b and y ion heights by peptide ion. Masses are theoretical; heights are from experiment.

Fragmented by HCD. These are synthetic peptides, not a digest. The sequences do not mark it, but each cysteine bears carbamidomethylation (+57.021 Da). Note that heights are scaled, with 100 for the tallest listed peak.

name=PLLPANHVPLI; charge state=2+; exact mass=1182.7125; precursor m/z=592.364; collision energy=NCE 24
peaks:
- 973.5829 37 <y9>
- 860.4988 100 <y8>
- 842.4883 89 <b8>
- 743.4199 19 <b7>
- 526.8162 26 <b10++>
- 487.2951 16 <y9++>
- 470.2742 11 <b9++>
- 421.7478 13 <b8++>
- 342.2387 83 <y3>
- 324.2282 59 <b3>
- 211.1441 94 <b2>
- 132.1019 7 <y1>

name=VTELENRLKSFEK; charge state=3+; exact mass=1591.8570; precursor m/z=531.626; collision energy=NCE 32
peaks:
- 1150.6215 1 <y9>
- 1021.5789 1 <y8>
- 747.4016 100 <y12++>
- 696.8777 72 <y11++>
- 638.3508 2 <y5>
- 632.3564 29 <y10++>
- 575.8144 9 <y9++>
- 511.2931 7 <y8++>
- 510.2558 8 <y4>
- 423.2238 4 <y3>
- 330.1660 1 <b3>
- 276.1554 4 <y2>
- 201.1234 13 <b2>
- 147.1128 6 <y1>

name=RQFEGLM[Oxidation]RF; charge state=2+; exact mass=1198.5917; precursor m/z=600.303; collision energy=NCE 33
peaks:
- 1043.4979 16 <y8>
- 915.4393 12 <y7>
- 878.4189 23 <b7>
- 768.3709 9 <y6>
- 731.3835 99 <b6>
- 639.3283 25 <y5>
- 618.2994 50 <b5>
- 561.2780 100 <b4>
- 517.7637 41 <b8++>
- 439.7131 3 <b7++>
- 432.2354 13 <b3>
- 366.1954 6 <b6++>
- 322.1874 21 <y2>
- 309.6534 4 <b5++>
- 285.1670 18 <b2>
- 166.0863 29 <y1>

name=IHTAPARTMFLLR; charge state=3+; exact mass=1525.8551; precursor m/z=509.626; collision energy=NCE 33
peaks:
- 780.4437 4 <y6>
- 707.3928 8 <y12++>
- 638.8633 100 <y11++>
- 588.3395 25 <y10++>
- 563.7949 1 <b10++>
- 552.8210 11 <y9++>
- 548.3555 2 <y4>
- 504.2946 2 <y8++>
- 352.1979 2 <b3>
- 251.1503 25 <b2>
- 175.1190 11 <y1>